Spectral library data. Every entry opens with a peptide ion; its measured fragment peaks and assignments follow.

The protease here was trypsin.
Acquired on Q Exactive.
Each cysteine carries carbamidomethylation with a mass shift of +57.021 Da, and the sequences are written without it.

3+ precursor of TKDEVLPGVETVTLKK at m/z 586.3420
129.1025 <88> "y_1-H2O"
130.0865 <16> "y_1-NH3"
136.0760 <12>
147.1129 <23> "y_1"
155.0817 <18>
169.1337 <7>
173.1287 <6>
175.1197 <7>
185.1653 <7>
197.1289 <9>
201.1238 <8>
204.1346 <11>
209.1399 <34>
213.0874 <8>
226.1555 <6>
230.1506 <6> "b_2"
234.1240 <13>
237.1348 <16>
242.1870 <6>
245.0776 <26>
254.1505 <9> "int PGV"
275.2081 <11> "y_2"
305.1826 <17>
344.1458 <22> "int DEV"
371.2404 <6>
383.1928 <11> "int PGVE"
413.2034 <8>
474.2191 <7> "b_4"
489.3406 <20> "y_4"
543.3521 <6>
545.2948 <8> "a_5"
555.2778 <8> "b_5-H2O"
565.3007 <8>
573.2891 <23> "b_5"
577.3054 <7>
588.4067 <9> "y_5"
601.3326 <8>
658.3781 <6> "a_6"
684.3572 <7>
686.3723 <36> "b_6"
689.4558 <29> "y_6"
700.4023 <7>
720.3687 <23>
779.4313 <7>
800.4893 <7> "y_7-H2O"
818.4999 <43> "y_7"
820.4647 <8>
832.4185 <7>
840.4492 <30> "b_8"
867.4407 <8>
911.4479 <17>
934.4834 <8>
935.4884 <39>
939.5146 <8> "b_9"
956.5808 <8> "y_9-H2O"
959.4803 <23>
963.4563 <8>
974.5887 <34> "y_9"
1034.5616 <12>
1053.6322 <7> "y_10-H2O"
1071.6445 <100> "y_10"
1171.6195 <54>
1202.5137 <7>
1571.6118 <12>
How sure: 99%

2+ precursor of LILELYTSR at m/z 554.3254
102.0544 <8> "immonium E"
103.5124 <2>
104.7238 <2>
110.0721 <13>
111.9756 <4>
112.0875 <4> "immonium R-NH3"
120.0810 <34>
129.1025 <9>
136.0756 <13> "immonium Y"
143.1180 <6>
147.1131 <2>
154.6380 <2>
159.0922 <2>
173.1281 <3>
175.1192 <14> "y_1"
177.1025 <2>
191.1175 <5>
199.1809 <75> "a_2"
200.1403 <2>
207.1143 <2>
215.1392 <14> "int LE-CO"
219.1148 <2>
227.1754 <33> "b_2"
235.1111 <2>
243.1333 <24> "int LE"
245.1248 <3> "y_2-NH3"
272.5855 <2>
277.1552 <3> "int LY"
284.1589 <2>
315.1772 <5>
346.1710 <4> "y_3-NH3"
353.1844 <3>
356.2168 <11> "int ILE"
363.2001 <4> "y_3"
389.7056 <2>
407.3636 <3>
425.2600 <5>
434.5067 <3>
526.2596 <17> "y_4"
639.3489 <48> "y_5"
641.3365 <4>
712.8235 <3>
750.3783 <3> "y_6-H2O"
768.3860 <43> "y_6"
881.4715 <100> "y_7"
942.2058 <4>
994.5603 <7> "y_8"
How sure: 99%

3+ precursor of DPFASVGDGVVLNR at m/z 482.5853
103.0546 <1>
120.0810 <62> "immonium F"
129.1025 <5>
157.0725 <2>
159.1131 <2>
173.0562 <4> "int GD"
175.1191 <14> "y_1"
183.1497 <3>
185.0926 <4> "a_2"
185.1653 <6> "int VL-CO"
211.1441 <6>
213.0873 <4> "b_2"
213.1599 <3> "int VL"
217.1341 <5> "int PF-CO"
226.1191 <3>
228.1346 <2> "int LN"
245.1289 <6> "int PF"
246.1816 <5>
251.1610 <1> "y_4++"
255.1099 <3>
267.1495 <18>
272.1361 <10> "y_2-NH3"
283.1405 <6>
289.1621 <14> "y_2"
295.1440 <4>
310.2134 <3>
312.1560 <2>
315.1782 <3>
316.1663 <8> "int PFA"
326.1722 <3>
342.1456 <4> "b_3-H2O"
360.1564 <12> "b_3"
367.2098 <2>
368.1930 <1>
385.1879 <4>
385.2209 <5> "y_3-NH3"
402.2468 <53> "y_3"
403.1984 <3> "a_4"
425.2407 <5>
431.1931 <9> "b_4"
456.3186 <31>
469.2418 <2>
484.2565 <2>
484.2900 <3> "y_4-NH3"
500.2154 <13> "b_5-H2O"
501.3149 <100> "y_4"
518.2256 <10> "b_5"
524.3088 <3>
529.3468 <1>
540.2764 <1>
571.3474 <4>
599.2831 <9> "b_6-H2O"
600.3849 <4> "y_5"
617.2941 <4> "b_6"
628.4150 <4>
657.4061 <8> "y_6"
670.4141 <10>
674.3162 <5> "b_7"
772.4363 <1> "y_7"
817.4812 <8>
828.3544 <4> "b_9-H2O"
829.4541 <3> "y_8"
846.3638 <12> "b_9"
927.4226 <1> "b_10-H2O"
How sure: 99%

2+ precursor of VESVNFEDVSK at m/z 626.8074
87.0556 <8> "immonium N"
102.0556 <19> "immonium E"
110.0719 <9>
120.0810 <12> "immonium F"
129.1025 <18> "y_1-H2O"
130.0865 <7> "y_1-NH3"
132.0771 <10>
136.0759 <4>
141.1028 <3>
147.1129 <13> "y_1"
156.1023 <3>
159.1131 <26> "int SV-CO"
169.0976 <3> "int SV-H2O"
183.1130 <8>
187.1081 <11> "int SV"
199.0714 <6> "int ES-H2O"
201.1236 <100> "a_2"
209.0560 <4>
214.1192 <8> "int VN"
217.0823 <5> "int ES"
226.0825 <13>
229.1185 <69> "b_2"
234.1253 <6> "int NF-CO"
234.1455 <29> "y_2"
243.1090 <35>
251.1506 <4>
252.1345 <4>
253.1189 <4>
262.1187 <13> "int NF"
280.1296 <4>
298.1400 <35> "b_3-H2O"
301.1508 <11> "int SVN"
316.1503 <21> "b_3"
333.2134 <18> "y_3"
357.1232 <5>
369.2141 <4>
374.1520 <9>
391.1619 <8> "int NFE"
392.1450 <14> "int FED"
397.2090 <3> "b_4-H2O"
412.1829 <3>
431.2614 <5>
445.2091 <3>
448.2428 <30> "y_4"
489.1631 <6>
506.1885 <33> "int NFED"
559.2625 <7>
560.2377 <5>
577.2853 <30> "y_5"
605.2604 <11>
655.3415 <6>
657.2540 <5>
674.2789 <7>
675.2639 <4>
692.2902 <15>
724.3522 <38> "y_6"
821.3699 <19> "y_7-NH3"
838.3944 <72> "y_7"
937.4653 <17> "y_8"
1002.5618 <8>
1006.4867 <6> "y_9-H2O"
1024.4963 <87> "y_9"
1135.5232 <6> "y_10-H2O"
1153.5343 <15> "y_10"
How sure: 99%

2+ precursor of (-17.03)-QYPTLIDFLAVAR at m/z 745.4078
120.0812 <7> "immonium F"
171.1130 <39> "int AV"
175.1190 <26> "y_1"
181.0971 <67> "int PT-H2O"
199.1082 <27> "int PT"
246.1577 <13> "y_2"
294.1814 <13>
362.5666 <6>
371.6638 <7>
372.1535 <6> "b_3"
376.1844 <8> "int IDF"
447.2205 <10> "int DFLA"
455.1931 <37> "b_4-H2O"
473.2037 <17> "b_4"
496.8520 <7>
545.1988 <7>
676.4122 <75> "y_6"
791.4378 <100> "y_7"
904.5182 <68> "y_8"
1017.5996 <16> "y_9"
1117.7502 <11>
1118.6345 <15> "y_10"
How sure: 99%